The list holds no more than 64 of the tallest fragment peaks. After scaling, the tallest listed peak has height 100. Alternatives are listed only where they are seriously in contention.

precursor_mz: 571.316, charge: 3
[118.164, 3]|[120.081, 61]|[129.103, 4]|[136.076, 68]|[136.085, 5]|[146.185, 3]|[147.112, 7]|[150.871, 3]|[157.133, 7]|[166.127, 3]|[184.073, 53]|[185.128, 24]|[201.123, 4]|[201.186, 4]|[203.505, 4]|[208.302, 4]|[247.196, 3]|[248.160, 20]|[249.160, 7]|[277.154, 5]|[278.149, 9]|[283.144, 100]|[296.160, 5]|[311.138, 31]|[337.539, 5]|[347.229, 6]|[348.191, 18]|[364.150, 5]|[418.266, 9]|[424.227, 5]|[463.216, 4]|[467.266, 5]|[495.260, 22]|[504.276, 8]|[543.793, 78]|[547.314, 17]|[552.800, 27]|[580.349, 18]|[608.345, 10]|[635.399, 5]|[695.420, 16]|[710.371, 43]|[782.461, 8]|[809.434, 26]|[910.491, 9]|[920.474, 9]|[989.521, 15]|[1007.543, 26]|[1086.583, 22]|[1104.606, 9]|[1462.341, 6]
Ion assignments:
120.081,imm F
129.103,y1-H2O
136.076,imm Y
147.112,y1
157.133,int(LA-CO)
185.128,int(LA)
201.123,y4-NH3++
248.160,y2
249.160,int(YL-CO)
277.154,int(YL)
278.149,int(PPT-H2O)
283.144,a2
296.160,int(PPT)
311.138,b2
347.229,y3
348.191,int(YLA)
364.150,int(YEA)
418.266,y4
424.227,b3
463.216,int(VYEA)
467.266,a4
495.260,b4
504.276,y9++
543.793,y10-H2O++
547.314,y5
552.800,y10++
580.349,a5
608.345,b5
710.371,y6
809.434,y7
910.491,y8
989.521,y9-H2O
1007.543,y9
1086.583,y10-H2O
1104.606,y10
Call: FYLALPPTVYEAVTK - 99%
PTMs: none
Elemental formula: C84H126N16O22
Calculated monoisotopic mass: 1710.9233 Da
Explained intensity: 85%
Bond coverage: 13 of 14
Protein: Glucose-6-phosphate 1-dehydrogenase (G6PD, P11413)
Residues: 138-152
Organism: Homo sapiens
Observed mass: 1710.926 Da

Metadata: Organism: Homo sapiens. The sample: run type: fraction series; strain: Hep3B; material: cells; health: hepatocellular carcinoma; method: Q Exactive, data-dependent LC-MS/MS; fraction: fraction 18. These are HCD spectra.